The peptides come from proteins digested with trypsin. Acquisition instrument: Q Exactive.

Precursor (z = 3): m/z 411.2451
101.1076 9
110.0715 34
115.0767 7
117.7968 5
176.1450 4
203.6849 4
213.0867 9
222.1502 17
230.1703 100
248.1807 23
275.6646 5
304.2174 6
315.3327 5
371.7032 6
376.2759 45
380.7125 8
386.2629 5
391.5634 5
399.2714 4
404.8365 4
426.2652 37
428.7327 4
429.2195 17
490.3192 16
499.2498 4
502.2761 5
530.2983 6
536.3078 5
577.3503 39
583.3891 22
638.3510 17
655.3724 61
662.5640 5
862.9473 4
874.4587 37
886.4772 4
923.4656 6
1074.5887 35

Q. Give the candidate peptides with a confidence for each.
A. [TMT6plex]-GRPDSNK[TMT6plex] (confidence 90%)

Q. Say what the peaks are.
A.
222.1502	b2^2
230.1703	cleaved tag
371.7032	b5^2
376.2759	y1
426.2652	b2-NH3
490.3192	y2
577.3503	y3
638.3510	b4-NH3
655.3724	b4

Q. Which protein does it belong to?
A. Carbohydrate-responsive element-binding protein (MLXIPL, Q9NP71), residues 640 to 646.

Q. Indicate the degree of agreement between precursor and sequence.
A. The calculated m/z equals 411.2435; accordingly, the error equals +3.9 ppm.

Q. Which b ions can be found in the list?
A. b2, b4 and b5.

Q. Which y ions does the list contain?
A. y1, y2 and y3.